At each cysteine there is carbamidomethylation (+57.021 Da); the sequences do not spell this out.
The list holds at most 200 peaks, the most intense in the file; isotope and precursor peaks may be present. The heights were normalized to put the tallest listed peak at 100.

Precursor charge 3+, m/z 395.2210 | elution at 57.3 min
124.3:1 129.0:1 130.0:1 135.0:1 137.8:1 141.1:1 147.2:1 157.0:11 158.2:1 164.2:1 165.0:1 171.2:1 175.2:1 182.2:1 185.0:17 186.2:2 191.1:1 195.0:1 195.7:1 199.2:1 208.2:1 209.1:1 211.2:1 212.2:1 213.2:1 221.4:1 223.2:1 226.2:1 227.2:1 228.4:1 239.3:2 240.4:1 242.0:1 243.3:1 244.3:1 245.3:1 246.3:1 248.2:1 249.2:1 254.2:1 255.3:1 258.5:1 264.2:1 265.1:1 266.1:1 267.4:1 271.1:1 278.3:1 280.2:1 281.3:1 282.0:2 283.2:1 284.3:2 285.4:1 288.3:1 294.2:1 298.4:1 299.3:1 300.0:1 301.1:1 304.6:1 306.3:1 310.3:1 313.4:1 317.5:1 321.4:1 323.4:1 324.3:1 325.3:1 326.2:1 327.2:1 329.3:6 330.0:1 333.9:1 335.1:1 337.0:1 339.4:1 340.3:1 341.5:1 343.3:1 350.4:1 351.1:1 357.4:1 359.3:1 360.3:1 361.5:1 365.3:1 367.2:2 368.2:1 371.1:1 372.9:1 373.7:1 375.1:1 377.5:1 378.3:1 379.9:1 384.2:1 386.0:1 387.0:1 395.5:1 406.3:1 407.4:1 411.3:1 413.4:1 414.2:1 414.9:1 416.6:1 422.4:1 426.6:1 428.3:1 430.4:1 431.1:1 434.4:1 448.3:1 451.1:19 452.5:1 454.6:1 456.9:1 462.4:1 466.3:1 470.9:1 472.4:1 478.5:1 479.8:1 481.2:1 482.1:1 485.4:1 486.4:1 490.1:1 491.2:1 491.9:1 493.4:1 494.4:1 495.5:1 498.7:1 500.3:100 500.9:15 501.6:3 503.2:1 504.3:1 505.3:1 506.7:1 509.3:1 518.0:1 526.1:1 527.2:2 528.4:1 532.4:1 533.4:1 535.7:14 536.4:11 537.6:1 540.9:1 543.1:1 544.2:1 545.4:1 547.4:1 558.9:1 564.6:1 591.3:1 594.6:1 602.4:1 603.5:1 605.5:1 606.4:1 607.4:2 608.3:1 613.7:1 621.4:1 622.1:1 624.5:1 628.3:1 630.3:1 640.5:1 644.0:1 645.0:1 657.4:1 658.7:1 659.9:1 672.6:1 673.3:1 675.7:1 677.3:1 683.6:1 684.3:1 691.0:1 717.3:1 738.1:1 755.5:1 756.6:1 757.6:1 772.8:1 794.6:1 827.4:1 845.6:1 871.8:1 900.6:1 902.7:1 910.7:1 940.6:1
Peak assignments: y(5)++ at 329.3, y(8)++ at 451.1, y(9)++ at 500.3, y(10)++ at 535.7, b(2)+ at 185.0, b(3)+ at 284.3, b(6)+ at 527.2, a(2)+ at 157.0, b(6)+ iso1 at 528.4
Best hit: LAVGADYHLPK
Est. probability: 0.50
Other candidates: IAVGADYHLPK [0.50]
I/L variants: identical fragment masses.
Observed mass: 1182.641 Da

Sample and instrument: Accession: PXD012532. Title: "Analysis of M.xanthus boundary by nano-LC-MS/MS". The sample analysed here came from Myxococcus xanthus DK 1622. Experimental condition: strain: DK1622; material: colony cells from interaction zone; medium: CTT agar (1.5%); pairing: wild type with wild type (non-boundary); genotype: wild type. Protease used: trypsin. Acquired on LTQ Orbitrap Velos with CID. Fragments were measured at unit resolution, so match them within 0.5 m/z.